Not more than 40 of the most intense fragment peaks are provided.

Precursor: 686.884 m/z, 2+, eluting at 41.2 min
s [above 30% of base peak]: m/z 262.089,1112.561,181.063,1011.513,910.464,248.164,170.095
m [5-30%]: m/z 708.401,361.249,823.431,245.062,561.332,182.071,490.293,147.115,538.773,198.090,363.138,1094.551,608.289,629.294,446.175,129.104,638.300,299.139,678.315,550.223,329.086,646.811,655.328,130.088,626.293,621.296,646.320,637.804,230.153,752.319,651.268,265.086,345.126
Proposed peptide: TQALIDASNQIAK (60%)
Measured neutral mass: 1371.753 Da
Ion assignments: {"147.115": "y1", "130.088": "y1-NH3"}

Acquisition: The sample: material: bacterial cells; medium: meat simulation medium; time: exponential growth phase. enzyme=trypsin. MS/MS on Q Exactive HF-X, fragmentation by HCD.